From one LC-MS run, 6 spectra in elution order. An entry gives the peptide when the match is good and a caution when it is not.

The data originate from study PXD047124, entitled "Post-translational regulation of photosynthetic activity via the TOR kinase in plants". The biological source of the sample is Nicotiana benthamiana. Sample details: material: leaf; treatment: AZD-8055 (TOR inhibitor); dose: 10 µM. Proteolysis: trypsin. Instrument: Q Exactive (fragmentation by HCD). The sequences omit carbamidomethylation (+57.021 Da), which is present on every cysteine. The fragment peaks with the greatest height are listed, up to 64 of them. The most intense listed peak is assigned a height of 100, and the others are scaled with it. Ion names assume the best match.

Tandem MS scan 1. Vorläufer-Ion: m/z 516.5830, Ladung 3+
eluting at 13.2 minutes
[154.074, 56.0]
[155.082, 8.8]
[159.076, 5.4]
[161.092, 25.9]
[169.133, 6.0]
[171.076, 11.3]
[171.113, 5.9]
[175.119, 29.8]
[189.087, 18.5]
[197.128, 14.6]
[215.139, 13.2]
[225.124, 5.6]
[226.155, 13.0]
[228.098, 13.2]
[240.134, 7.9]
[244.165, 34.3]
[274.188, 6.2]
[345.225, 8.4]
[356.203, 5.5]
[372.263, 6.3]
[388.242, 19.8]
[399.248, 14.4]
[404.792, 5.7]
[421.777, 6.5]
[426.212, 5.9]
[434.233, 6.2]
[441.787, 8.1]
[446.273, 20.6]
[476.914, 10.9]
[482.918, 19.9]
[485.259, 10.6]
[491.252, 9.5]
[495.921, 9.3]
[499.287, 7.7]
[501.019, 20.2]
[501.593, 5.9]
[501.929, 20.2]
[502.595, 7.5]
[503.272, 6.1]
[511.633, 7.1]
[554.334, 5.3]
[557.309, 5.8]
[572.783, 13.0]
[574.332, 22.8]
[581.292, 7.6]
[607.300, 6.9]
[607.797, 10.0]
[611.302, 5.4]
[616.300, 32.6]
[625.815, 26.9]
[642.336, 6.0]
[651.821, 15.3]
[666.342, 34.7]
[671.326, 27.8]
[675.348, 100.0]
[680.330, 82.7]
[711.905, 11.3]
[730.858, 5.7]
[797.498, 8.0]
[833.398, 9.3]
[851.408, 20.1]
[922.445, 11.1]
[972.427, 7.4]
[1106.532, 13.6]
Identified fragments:
161.092	a2
171.076	b2-H2O
175.119	y1
189.087	b2
228.098	b3-H2O
388.242	y3
434.233	y8++
485.259	y4-H2O
491.252	y9++
503.272	y4
572.783	y10++
607.300	y11-H2O++
607.797	y11-H2O++ M+1
616.300	y11++
642.336	y6-NH3
651.821	y12++
671.326	y13-H2O++
680.330	y13++
730.858	y14++
Putative peptide: STGASYNAHGVN(+0.98)GRR
Confidence in the match: 0.95
Calculated mass: 1546.7237 Da; Intensity explained: 35%; Protein: Protein EXORDIUM-like 2 (LOC104213159, A0A1U7V7E4)

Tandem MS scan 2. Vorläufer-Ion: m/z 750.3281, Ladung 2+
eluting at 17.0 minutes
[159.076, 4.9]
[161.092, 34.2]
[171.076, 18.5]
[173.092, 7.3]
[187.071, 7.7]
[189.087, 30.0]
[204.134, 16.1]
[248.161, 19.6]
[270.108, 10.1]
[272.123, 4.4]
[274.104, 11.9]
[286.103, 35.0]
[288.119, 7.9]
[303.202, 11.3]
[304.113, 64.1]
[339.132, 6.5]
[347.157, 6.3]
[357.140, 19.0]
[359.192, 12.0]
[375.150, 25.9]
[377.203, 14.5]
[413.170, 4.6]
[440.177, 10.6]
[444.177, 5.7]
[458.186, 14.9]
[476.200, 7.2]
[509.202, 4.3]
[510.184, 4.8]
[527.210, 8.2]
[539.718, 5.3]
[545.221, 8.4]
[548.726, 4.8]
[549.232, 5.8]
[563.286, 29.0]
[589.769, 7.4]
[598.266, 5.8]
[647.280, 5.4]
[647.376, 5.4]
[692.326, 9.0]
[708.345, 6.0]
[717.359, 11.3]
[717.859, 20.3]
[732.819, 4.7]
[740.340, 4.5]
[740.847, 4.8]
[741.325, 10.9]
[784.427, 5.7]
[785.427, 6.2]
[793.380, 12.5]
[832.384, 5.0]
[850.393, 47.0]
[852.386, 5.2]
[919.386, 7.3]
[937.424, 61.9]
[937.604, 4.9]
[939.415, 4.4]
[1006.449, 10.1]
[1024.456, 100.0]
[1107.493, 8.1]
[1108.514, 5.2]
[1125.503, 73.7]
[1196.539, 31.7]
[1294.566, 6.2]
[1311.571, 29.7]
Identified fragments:
159.076	internal-GT
161.092	a2
171.076	b2-H2O
173.092	internal-AT
187.071	internal-DA
189.087	b2
248.161	y2
270.108	internal-DAT-H2O
274.104	internal-SDA
286.103	b3-H2O
288.119	internal-DAT
304.113	b3
347.157	a4
357.140	b4-H2O
359.192	y3-H2O
375.150	b4
377.203	y3
458.186	b5-H2O
476.200	b5
545.221	b6-H2O
563.286	y4
589.769	y11-H2O++
647.280	y12-H2O++
692.326	y5
741.325	precursor-H2O++
793.380	y6
832.384	y7-H2O
850.393	y7
937.424	y8
1006.449	y9-H2O
1024.456	y9
1107.493	y10-H2O
1125.503	y10
1196.539	y11
1311.571	y12
Putative peptide: TSDATSSGTEWETK
Confidence in the match: 0.75

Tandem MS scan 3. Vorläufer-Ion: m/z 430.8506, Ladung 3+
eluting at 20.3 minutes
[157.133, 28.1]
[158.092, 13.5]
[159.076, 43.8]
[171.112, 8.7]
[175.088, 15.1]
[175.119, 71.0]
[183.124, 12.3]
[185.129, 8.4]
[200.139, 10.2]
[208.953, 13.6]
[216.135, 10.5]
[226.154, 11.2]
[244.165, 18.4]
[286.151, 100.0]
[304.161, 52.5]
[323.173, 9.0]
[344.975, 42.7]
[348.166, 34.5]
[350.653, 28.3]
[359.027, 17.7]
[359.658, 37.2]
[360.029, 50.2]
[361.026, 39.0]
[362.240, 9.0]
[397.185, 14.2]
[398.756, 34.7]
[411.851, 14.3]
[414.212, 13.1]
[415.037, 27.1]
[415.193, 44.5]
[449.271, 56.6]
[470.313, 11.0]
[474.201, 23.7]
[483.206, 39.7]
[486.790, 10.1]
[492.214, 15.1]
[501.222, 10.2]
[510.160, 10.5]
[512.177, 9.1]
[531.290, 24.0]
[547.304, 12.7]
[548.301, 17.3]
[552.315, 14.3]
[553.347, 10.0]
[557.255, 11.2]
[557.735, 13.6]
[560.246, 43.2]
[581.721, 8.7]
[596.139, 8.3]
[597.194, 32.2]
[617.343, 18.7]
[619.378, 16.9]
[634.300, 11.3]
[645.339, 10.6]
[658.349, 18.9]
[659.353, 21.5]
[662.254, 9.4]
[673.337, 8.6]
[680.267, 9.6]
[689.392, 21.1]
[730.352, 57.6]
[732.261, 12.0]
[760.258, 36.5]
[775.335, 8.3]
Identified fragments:
158.092	y1-NH3
159.076	b2
175.119	y1
286.151	y2-H2O
304.161	y2
414.212	y3-H2O
415.193	y3-NH3
492.214	y8-H2O++
501.222	y8++
531.290	y4
557.735	y9-H2O++
597.194	b6
732.261	a7
760.258	b7
Putative peptide: SAMPEGYVQER with an aluminium ion in place of three protons (+23.958 Da) (unlocalised)
Confidence in the match: 0.90

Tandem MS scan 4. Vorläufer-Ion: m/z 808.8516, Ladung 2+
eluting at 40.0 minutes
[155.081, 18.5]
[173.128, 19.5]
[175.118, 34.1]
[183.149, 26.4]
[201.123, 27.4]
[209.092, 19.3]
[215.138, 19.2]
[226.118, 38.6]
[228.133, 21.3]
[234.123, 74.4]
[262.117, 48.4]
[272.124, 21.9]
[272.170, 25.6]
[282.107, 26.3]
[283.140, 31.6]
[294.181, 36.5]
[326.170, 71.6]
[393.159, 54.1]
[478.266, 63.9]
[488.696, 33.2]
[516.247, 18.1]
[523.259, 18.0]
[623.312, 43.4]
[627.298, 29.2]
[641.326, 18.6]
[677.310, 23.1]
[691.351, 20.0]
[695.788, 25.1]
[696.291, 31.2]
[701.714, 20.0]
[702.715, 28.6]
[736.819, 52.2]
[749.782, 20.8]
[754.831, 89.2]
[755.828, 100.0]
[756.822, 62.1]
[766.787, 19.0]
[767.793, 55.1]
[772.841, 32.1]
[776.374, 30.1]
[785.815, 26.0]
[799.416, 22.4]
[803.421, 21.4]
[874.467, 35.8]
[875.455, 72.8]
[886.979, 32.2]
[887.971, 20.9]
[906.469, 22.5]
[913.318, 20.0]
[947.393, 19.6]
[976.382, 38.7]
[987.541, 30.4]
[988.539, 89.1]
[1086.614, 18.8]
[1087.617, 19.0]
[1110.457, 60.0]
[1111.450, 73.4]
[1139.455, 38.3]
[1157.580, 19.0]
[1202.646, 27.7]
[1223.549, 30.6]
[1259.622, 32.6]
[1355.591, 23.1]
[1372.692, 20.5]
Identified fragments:
234.123	a2
262.117	b2
294.181	y2
393.159	b3
947.393	y7
1110.457	y8
1223.549	y9
Putative peptide: NFMIYNYCTDFK isolated at M+1
Confidence in the match: 0.80

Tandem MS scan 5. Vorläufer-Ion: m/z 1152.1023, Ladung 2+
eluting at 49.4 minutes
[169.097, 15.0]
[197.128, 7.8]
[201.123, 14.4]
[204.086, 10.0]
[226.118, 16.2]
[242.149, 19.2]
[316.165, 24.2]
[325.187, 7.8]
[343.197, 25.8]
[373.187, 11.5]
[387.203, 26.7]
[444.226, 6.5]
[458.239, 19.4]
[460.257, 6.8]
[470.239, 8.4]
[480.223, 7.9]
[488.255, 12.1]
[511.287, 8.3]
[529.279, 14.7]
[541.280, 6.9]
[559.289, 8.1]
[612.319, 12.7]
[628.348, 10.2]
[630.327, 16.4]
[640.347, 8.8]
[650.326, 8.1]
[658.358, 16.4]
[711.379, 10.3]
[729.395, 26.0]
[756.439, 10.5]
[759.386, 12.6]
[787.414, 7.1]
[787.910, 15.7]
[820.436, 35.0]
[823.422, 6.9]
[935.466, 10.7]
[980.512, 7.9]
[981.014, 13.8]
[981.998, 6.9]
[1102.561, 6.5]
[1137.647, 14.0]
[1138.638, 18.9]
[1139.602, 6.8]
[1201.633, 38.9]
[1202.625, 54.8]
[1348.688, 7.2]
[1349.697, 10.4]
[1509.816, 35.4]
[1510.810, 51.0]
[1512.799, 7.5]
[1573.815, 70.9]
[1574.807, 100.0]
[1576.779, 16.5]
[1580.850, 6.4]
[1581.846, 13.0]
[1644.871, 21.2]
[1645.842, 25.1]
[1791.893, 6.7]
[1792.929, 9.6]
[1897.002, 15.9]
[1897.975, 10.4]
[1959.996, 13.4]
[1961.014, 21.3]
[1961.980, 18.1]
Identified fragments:
242.149	b3
316.165	internal-PAF
325.187	b4-H2O
343.197	b4
373.187	internal-PQF
387.203	internal-PAFA
444.226	internal-FAPQ
470.239	internal-PQFP
480.223	y4
511.287	b6
612.319	internal-PAFAPQ
640.347	b7-H2O
650.326	y6
658.358	b7
711.379	b8-H2O
729.395	b8
756.439	y8-CH4SO
787.910	y15++
820.436	y8
823.422	y16++
935.466	y9
981.014	y19++
1202.625	y12
1349.697	y13
1510.810	y15-CH4SO
1574.807	y15
1581.846	y16-CH4SO
1645.842	y16
1792.929	y17
1897.002	y19-CH4SO
1961.014	y19
Putative peptide: AAVTPAFAPQFPGLN(+0.98)GLGISM(+15.99)AR
Confidence in the match: 0.98
Calculated mass: 2302.1780 Da; Intensity explained: 56%

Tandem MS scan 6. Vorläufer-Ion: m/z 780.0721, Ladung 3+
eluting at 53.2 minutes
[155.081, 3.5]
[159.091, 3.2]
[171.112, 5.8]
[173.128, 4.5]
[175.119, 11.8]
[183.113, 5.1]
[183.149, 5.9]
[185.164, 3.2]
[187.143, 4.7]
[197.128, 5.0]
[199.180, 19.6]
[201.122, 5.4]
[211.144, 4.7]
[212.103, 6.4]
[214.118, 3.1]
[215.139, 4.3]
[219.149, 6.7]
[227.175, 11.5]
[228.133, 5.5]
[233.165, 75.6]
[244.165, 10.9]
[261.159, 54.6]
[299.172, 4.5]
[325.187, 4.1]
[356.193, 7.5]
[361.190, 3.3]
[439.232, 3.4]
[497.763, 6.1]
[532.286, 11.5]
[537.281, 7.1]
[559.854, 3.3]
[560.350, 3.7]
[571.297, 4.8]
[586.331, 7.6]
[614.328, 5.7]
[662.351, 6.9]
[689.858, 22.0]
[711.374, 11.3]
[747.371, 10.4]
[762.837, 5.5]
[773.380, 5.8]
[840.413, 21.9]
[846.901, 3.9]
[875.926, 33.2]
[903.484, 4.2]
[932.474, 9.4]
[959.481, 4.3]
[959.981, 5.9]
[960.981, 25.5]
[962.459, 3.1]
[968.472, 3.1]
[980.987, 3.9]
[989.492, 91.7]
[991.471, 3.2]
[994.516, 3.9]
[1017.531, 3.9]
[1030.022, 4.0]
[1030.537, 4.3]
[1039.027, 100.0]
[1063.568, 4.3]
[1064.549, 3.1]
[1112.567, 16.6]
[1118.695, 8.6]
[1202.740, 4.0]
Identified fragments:
159.091	W immonium
171.112	internal-GL
173.128	internal-VT-CO
175.119	y1
183.113	internal-VT-H2O
201.122	internal-VT
214.118	internal-VGG
228.133	internal-GGL
233.165	a2
261.159	b2
299.172	internal-GGLA
361.190	internal-FVGG
532.286	y9++
537.281	y5
689.858	y12++
747.371	y13++
840.413	y14++
875.926	y15++
932.474	y16++
960.981	y17++
980.987	y18-NH3++
989.492	y18++
1030.022	y19-H2O++
1039.027	y19++
1063.568	y9
1112.567	y20++
Putative peptide: IFVGGLAWDVTDRQLESAFGR isolated at M+1
Confidence in the match: 0.99
Calculated mass: 2336.1913 Da; Intensity explained: 71%